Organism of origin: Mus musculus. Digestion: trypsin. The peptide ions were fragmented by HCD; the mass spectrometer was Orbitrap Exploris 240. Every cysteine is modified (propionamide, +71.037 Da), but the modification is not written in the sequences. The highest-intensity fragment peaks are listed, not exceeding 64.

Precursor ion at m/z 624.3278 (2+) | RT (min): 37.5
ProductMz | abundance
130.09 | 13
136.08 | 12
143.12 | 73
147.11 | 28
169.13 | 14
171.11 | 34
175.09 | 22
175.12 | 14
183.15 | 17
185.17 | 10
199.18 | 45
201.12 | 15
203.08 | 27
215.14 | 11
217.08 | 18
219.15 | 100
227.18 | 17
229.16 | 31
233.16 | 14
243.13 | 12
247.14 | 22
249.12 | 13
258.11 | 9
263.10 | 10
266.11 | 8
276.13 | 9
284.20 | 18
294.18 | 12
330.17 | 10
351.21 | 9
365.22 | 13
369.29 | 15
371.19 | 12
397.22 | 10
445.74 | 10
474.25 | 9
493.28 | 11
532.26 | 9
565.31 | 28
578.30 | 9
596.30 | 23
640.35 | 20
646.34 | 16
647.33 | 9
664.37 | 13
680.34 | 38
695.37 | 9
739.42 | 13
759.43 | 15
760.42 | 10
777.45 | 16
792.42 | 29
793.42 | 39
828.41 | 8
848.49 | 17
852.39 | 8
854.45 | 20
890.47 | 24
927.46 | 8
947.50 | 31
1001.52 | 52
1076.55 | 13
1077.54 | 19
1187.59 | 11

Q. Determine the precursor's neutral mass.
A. Applying (m/z − 1.00728) × 2 yields 1246.641 Da.

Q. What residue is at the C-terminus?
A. Lysine (K).

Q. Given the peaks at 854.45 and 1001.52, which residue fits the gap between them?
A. Gap of 147.07 observed, consistent with residue mass 147.07 for phenylalanine (F).

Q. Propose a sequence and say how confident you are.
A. FVFDVFQFAK
Certainty: 0.99

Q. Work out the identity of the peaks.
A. 130.09 -> y1-NH3, 147.11 -> y1, 201.12 -> y2-NH3, 219.15 -> a2, 247.14 -> b2, 365.22 -> y3, 493.28 -> y4, 640.35 -> y5, 739.42 -> y6, 854.45 -> y7, 1001.52 -> y8

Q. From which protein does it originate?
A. UDP-N-acetylhexosamine pyrophosphorylase-like protein 1 (Uap1l1, Q3TW96), residues 384 to 393.

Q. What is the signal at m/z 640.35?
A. The peak at m/z 640.35 is the ion y5, which here means the last 5 residues (FQFAK), charge 1+.

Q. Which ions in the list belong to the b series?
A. b2.

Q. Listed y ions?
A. y1, y3, y4, y5, y6, y7 and y8.